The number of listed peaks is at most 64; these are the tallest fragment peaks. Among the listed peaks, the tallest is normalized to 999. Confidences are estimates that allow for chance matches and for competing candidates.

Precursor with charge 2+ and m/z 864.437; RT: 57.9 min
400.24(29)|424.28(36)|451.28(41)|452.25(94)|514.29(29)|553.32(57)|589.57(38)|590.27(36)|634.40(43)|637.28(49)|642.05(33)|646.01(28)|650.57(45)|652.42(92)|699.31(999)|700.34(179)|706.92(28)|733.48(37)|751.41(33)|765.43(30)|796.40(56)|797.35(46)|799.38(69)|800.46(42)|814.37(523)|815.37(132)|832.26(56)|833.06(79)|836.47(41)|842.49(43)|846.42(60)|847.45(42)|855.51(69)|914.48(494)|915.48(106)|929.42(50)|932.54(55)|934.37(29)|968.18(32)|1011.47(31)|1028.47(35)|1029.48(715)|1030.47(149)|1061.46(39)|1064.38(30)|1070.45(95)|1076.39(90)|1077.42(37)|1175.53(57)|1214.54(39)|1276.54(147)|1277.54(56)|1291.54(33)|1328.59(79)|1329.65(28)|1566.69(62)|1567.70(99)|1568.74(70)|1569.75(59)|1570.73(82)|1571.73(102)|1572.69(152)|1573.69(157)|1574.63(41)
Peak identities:
y3 +PQR: 400.24
y4 +N: 514.29
y6 +GQ: 699.31
y7 +N[+0.9840]: 814.37
y8 +D: 929.42
y9 +F: 1076.39
y10 +V: 1175.53
y11 +T: 1276.54
b1 +[+304.2071]-F: 452.25
b2 +T: 553.32
b3 +V: 652.42
b4 +F: 799.38
b5 +D: 914.48
b6 +N[+0.9840]: 1029.48
b8 +GQ: 1214.54
b9 +N: 1328.59
b3-H2O: 634.40
b6-H2O: 1011.47
a1: 424.28
precursor-H2O^2: 855.51
y6 13C: 700.34
b4 13C: 800.46
y7 13C: 815.37
b5 13C: 915.48
b6 13C: 1030.47
y9 13C: 1077.42
y11 13C: 1277.54
b9 13C: 1329.65
Plausible peptides:
1. [+304.2071]-FTVFDN[+0.9840]GQNPQR, probability 0.98
PTMs: a TMTpro tag on the N-terminus and deamidation on N6
Monoisotopic mass: 1726.8599 Da
Intensity explained: 69%
Cleavages seen: 8 of 11
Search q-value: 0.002
Source protein: Tubby-related protein 1 (TULP1, O00294)
Location: 379-390
Neutral mass: 1726.859 Da
Stretches of unproven order: G7-Q8, P10-R12

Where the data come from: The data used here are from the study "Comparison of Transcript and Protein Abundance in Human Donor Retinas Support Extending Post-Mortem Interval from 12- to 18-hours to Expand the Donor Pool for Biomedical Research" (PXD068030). The sample was sourced from Homo sapiens. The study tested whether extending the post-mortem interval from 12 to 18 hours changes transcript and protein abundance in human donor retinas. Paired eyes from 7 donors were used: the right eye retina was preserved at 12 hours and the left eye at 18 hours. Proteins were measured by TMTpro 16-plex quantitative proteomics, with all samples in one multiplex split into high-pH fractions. Sample details: material: retina (macular punch inferior to fovea); mixed in multiplex: post-mortem interval 12 h and 18 h, 7 donors; fraction: high pH fraction 23% acetonitrile. Peptides were produced with trypsin as the protease. Mass spectrometer Orbitrap Eclipse, fragmentation CID. The fragment scans are low resolution (about ±0.5 m/z).